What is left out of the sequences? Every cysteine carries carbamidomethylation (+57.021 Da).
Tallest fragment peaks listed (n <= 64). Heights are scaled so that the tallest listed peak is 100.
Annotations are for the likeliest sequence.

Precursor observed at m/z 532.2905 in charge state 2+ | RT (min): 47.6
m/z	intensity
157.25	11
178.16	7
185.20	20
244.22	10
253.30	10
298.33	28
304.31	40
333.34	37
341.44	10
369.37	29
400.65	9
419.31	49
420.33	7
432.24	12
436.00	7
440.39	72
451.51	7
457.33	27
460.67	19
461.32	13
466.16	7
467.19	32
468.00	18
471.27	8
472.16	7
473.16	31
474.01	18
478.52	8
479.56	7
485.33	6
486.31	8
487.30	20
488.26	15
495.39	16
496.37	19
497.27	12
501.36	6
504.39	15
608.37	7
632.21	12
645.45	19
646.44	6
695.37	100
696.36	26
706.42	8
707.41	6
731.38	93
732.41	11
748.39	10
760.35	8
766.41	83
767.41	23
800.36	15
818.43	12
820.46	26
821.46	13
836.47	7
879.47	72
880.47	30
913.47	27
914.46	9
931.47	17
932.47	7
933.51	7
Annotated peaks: 304.31 = y2+ +ER; 419.31 = y3+ +D; 695.37 = y5+ +YL; 766.41 = y6+ +A; 879.47 = y7+ +I; 440.39 = y7++; 185.20 = b2+ +AI; 298.33 = b3+ +I; 369.37 = b4+ +A; 645.45 = b6+ +YL; 760.35 = b7+ +D; 748.39 = y6-H2O+; 504.39 = a5+; 157.25 = a2+ or y1-H2O+; 420.33 = y3+ 13C; 646.44 = b6+ 13C; 696.36 = y5+ 13C; 767.41 = y6+ 13C; 880.47 = y7+ 13C
Top candidate: AIIAYLDER (prob. 99%)
Mods: none | Theoretical neutral mass: 1062.5710 Da | Precursor error: -4.2 ppm | Intensity explained: 49% | Backbone bonds with an ion: 5 of 8 | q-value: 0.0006 | Protein's organism: Pseudomonas putida | Measured neutral mass: 1062.566 Da

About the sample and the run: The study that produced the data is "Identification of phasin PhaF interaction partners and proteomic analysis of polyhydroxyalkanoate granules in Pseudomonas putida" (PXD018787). The analysed material came from Pseudomonas putida KT2440. Sample conditions: strain: KT2440; material: PHA granules; medium: M63 nitrogen-limited minimal medium with 15 mM sodium octanoate; time: 24 hours; extract: sucrose gradient granule isolation. The digesting enzyme was trypsin. Mass spectrometer LTQ Orbitrap Velos, fragmentation CID. Fragment m/z values are accurate only to about 0.5.